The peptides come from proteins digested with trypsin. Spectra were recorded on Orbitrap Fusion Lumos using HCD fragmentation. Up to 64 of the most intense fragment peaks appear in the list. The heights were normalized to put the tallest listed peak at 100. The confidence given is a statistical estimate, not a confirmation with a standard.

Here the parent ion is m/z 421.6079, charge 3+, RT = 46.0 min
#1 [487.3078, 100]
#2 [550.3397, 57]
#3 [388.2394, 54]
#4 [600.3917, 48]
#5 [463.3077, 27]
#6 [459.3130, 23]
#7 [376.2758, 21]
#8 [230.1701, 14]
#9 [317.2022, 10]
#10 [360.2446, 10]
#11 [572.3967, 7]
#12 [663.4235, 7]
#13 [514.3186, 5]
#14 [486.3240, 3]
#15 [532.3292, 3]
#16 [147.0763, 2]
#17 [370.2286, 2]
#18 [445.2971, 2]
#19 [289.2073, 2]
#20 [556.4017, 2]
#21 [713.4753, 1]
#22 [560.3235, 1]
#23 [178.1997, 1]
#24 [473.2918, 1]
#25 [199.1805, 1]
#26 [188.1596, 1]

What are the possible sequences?
(tmt)-SAVLISSK(tmt)
Certainty: almost certain, 99%
Could also be: nothing close

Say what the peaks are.
230.1701	cleaved tag
289.2073	a1
317.2022	b1
360.2446	a2
370.2286	b2-H2O
376.2758	y1
388.2394	b2
445.2971	y2-H2O
459.3130	a3
463.3077	y2
487.3078	b3
532.3292	y3-H2O
550.3397	y3
572.3967	a4
600.3917	b4
663.4235	y4
713.4753	b5